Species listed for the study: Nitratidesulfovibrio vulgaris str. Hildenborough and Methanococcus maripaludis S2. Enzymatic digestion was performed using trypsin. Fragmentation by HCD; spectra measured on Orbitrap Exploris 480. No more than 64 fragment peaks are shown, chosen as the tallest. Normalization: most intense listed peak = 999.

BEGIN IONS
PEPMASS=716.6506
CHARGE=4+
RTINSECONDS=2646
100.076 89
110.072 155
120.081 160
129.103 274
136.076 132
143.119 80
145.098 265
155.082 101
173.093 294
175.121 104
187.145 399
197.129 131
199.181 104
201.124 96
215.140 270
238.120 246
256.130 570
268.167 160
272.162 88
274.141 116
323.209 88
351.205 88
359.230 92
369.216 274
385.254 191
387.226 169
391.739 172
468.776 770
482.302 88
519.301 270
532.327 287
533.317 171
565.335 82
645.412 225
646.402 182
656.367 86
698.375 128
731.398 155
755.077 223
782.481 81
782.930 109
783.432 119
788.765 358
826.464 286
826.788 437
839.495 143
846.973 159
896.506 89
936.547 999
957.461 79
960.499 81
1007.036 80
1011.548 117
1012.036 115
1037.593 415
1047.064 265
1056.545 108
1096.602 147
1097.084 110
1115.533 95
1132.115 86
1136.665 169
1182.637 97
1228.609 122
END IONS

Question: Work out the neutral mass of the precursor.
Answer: The m/z less the proton mass (1.00728), all multiplied by 4, is 2862.573 Da.

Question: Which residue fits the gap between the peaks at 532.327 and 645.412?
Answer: Between the peaks lies a gap of 113.085, matching leucine or isoleucine (L/I), for which the residue mass is 113.084.

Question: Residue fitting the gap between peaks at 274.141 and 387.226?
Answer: The difference is 113.085, which corresponds to leucine or isoleucine (L/I), residue mass 113.084.

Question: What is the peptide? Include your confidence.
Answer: ATTILTAVADDVKAEDIVTPGHIFPLR 99%

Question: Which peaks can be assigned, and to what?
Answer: 175.121: y1, 385.254: y3, 532.327: y4, 645.412: y5, 323.209: y5 2+, 391.739: y6 2+, 839.495: y7, 936.547: y8, 468.776: y8 2+, 1037.593: y9, 519.301: y9 2+, 1136.665: y10, 782.930: y14 2+, 846.973: y15 2+, 896.506: y16 2+, 1011.548: y18 2+, 1047.064: y19 2+, 698.375: y19 3+, 1096.602: y20 2+, 731.398: y20 3+, 1132.115: y21 2+, 755.077: y21 3+, 1182.637: y22 2+, 788.765: y22 3+, 826.464: y23 3+, 173.093: b2, 274.141: b3, 387.226: b4, 155.082: b2-H2O, 256.130: b3-H2O, 369.216: b4-H2O, 482.302: b5-H2O, 145.098: a2, 359.230: a4, 187.145: TI-CO internal, 197.129: TI-H2O internal, 201.124: VT internal, 215.140: TI internal, 272.162: TAV internal, 110.072: imm H, 120.081: imm F, 783.432: y14 2+ isotope

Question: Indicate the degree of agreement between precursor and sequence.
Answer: The calculated value is m/z 716.6446, and the resulting error is +8.4 ppm.